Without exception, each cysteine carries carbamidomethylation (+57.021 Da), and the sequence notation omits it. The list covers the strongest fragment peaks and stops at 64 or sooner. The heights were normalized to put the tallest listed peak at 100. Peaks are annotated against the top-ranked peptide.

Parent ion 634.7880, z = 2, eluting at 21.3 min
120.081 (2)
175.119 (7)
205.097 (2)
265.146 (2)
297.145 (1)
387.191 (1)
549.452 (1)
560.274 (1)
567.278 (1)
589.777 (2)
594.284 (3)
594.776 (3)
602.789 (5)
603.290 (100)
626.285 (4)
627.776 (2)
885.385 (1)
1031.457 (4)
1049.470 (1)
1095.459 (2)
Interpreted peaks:
175.119  y_1
205.097  b_2
602.789  precursor-64(2+)
626.285  precursor-17(2+)
120.081  imm(F)
Leading candidate: FGVEQDRM[Oxidation]DR
ID confidence: 60%

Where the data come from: Sample: Mus musculus. The sample: material: keratinocytes; genotype: Cre-inducible TurboID-MAP3K1 transgenic. enzyme=trypsin. Mass spectrometer: Orbitrap Eclipse. Fragmentation method: HCD.